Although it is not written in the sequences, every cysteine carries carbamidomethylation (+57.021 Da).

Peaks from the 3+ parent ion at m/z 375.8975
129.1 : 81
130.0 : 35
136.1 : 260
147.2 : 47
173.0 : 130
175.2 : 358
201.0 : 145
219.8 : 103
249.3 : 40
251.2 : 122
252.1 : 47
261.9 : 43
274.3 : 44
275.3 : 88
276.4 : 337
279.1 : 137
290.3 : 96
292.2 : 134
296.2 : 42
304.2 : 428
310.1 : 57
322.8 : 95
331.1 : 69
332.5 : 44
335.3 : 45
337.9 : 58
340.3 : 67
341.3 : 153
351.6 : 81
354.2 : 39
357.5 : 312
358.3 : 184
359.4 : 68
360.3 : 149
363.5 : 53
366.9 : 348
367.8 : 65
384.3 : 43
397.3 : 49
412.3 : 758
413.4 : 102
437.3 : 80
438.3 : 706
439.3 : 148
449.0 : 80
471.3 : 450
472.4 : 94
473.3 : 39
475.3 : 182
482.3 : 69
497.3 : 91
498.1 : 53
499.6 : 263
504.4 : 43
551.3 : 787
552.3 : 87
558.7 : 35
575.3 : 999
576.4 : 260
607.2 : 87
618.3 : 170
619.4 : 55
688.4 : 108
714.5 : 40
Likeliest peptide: RIAAYIYKK, very high
Formula: C54H88N14O12
Precursor error: +0.0 ppm
Bond coverage: 6 of 8
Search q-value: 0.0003
Residues the ladder does not order: R1-A3
Explained peaks: {"y1": 147.2, "y2": 275.3, "y3": 438.3, "y3++": 219.8, "y4": 551.3, "y4++": 276.4, "y5": 714.5, "y5++": 357.5, "b3": 341.3, "b4": 412.3, "b5": 575.3, "b6": 688.4, "a1 or y1-H2O": 129.1, "Y immonium": 136.1, "b4 isotope": 413.4, "y3 isotope": 439.3, "y4 isotope": 552.3, "b5 isotope": 576.4}

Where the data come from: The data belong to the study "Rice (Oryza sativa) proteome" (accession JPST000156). The sample was sourced from Oryza sativa. Experimental condition: material: undifferentiated cultured cells; extract: tryptic digest. Proteolysis was carried out with trypsin. The instrument in this experiment was LTQ Orbitrap. Fragment tolerance: 0.5 m/z.